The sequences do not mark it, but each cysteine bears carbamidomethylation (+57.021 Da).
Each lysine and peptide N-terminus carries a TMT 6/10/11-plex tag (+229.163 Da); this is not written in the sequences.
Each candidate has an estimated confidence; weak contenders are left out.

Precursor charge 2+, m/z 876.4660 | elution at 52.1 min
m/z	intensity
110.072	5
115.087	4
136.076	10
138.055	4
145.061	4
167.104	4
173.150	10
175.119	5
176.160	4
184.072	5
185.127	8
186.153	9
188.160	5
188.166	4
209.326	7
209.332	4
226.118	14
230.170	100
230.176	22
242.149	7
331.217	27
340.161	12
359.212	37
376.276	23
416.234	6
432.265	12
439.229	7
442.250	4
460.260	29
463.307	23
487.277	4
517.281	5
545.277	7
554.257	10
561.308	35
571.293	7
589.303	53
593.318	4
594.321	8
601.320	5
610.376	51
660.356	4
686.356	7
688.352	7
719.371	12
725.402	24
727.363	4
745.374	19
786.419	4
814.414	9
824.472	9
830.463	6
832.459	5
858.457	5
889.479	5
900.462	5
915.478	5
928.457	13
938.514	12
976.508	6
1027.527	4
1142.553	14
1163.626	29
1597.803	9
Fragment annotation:
mz,ion
376.276,y1
463.307,y2
610.376,y3
725.402,y4
824.472,y5
938.514,y6
1163.626,y8
359.212,b1
460.260,b2
589.303,b3
686.356,b4
814.414,b5
928.457,b6
1027.527,b7
1142.553,b8
688.352,y10-H2O++
442.250,b2-H2O
571.293,b3-H2O
331.217,a1
432.265,a2
561.308,a3
786.419,a5
900.462,a6
226.118,internal-PQ
340.161,internal-PQN
439.229,internal-PQNV
554.257,internal-PQNVD
230.170,intact tag
Assignment: ETEPQNVDFSK, confident
Monoisotopic mass: 1750.9143 Da; Error: +1.8 ppm; Explained intensity: 71%; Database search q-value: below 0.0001; Protein: Pleckstrin homology domain-containing family A member 5 (PLEKHA5, Q9HAU0); Protein positions: 984-994

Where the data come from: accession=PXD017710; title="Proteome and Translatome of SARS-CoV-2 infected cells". Source species: Homo sapiens. Sample conditions: run type: fraction series; material: cells; fraction: 2. Cleavage enzyme: trypsin. Instrument: Q Exactive HF (fragmentation by HCD).